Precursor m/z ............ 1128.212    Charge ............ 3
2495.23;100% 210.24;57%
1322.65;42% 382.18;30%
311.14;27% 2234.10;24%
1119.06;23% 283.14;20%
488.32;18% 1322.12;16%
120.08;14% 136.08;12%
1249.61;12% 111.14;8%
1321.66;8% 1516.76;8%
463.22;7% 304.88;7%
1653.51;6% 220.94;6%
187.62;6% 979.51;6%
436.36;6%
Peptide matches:
1) FYALDMFPYPSGAGLHVGHPEGYTATDILSR (0.60)
Precursor neutral mass: 3381.614 Da
Assigned peaks: 120.08 immonium F, 136.08 immonium Y, 283.14 a2, 311.14 b2, 382.18 b3, 463.22 internal YALD, 488.32 y4, 1321.66 y25^2, 1322.65 y12, 1516.76 y14, 2495.23 y24

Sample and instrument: The sample material stems from Bacillus subtilis subsp. subtilis str. 168. Experimental condition: strain: 168. The digest was prepared with trypsin. The peptides were measured on Q Exactive.